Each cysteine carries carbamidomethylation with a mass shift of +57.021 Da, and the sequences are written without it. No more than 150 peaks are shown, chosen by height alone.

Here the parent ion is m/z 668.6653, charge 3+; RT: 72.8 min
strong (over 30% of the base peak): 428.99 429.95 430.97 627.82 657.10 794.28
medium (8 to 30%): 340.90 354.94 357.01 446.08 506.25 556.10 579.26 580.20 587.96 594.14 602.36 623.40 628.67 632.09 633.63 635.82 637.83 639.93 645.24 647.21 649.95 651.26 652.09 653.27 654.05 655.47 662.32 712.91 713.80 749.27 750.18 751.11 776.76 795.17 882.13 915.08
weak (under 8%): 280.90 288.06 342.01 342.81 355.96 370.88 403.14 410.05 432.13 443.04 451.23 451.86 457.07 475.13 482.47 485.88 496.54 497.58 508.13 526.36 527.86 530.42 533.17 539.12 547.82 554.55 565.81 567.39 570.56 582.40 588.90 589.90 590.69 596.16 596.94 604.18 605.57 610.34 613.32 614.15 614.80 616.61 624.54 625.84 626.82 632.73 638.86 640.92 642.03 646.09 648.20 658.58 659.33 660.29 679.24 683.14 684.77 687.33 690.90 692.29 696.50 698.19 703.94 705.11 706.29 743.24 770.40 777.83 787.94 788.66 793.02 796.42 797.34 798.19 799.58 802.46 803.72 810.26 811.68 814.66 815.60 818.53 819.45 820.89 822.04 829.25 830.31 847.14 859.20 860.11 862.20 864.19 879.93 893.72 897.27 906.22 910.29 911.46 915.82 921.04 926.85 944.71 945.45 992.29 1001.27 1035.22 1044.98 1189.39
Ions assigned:
y3: 451.23
b7^2: 506.25
y4: 579.26
b9^2: 627.82
b11^2: 712.91
y6: 749.27
b12^2: 776.76
b5: 797.34
b5 iso1: 798.19
b14^2: 915.08
Top hit: HFYWYLTNEGIQYLR at M+1
P(correct): 0.85
PTMs: none
Formula: C97H131N23O24
Theoretical neutral mass: 2001.9737 Da
Cleavages seen: 6 of 14
Residues whose order the peaks leave open: H1-Y5, L6-T7, N8-E9, G10-I11, Y13-L14

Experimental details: Digested with trypsin. Method used for fragmentation: CID. Fragment tolerance: 0.5 m/z.